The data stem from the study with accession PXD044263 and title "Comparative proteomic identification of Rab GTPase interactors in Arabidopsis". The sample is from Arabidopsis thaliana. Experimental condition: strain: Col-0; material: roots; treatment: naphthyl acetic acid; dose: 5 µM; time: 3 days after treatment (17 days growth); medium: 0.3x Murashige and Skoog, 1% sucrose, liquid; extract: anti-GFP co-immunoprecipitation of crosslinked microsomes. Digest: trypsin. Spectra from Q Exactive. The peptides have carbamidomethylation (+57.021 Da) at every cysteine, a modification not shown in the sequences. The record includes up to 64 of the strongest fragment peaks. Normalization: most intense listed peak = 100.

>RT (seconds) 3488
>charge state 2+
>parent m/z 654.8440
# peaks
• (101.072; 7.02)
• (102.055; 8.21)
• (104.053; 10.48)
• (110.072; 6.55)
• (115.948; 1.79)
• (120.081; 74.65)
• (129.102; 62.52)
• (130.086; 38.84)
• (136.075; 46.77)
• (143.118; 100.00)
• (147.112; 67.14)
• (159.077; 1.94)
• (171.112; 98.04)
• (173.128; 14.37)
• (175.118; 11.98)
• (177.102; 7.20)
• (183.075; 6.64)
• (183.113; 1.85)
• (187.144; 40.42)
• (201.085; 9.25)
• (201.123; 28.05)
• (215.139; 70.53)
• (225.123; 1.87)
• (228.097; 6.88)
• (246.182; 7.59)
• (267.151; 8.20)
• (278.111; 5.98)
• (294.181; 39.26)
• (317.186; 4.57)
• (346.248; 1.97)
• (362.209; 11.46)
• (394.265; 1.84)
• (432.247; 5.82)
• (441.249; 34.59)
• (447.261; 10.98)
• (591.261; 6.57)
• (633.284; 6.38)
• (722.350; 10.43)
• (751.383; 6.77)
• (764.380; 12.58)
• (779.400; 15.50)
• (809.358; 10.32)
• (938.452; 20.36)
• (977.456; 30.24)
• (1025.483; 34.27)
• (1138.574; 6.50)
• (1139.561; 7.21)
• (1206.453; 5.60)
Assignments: y1 at 147.112; y2 at 246.182; y4 at 432.247; y7 at 764.380; y9 at 938.452; y10 at 1025.483; y11 at 1138.574; b2 at 171.112; y1-H2O at 129.102; y1-NH3 at 130.086; a2 at 143.118; LS-CO internal at 173.128; LS-H2O internal at 183.113; LS internal at 201.123; immonium Q at 101.072; immonium F at 120.081
Peptide: AVLSSSGFQADVK
Posterior probability: 0.99
Precursor mass error: +1.0 ppm
Bond coverage: 7 of 12
Taxon: Arabidopsis thaliana
Precursor neutral mass: 1307.673 Da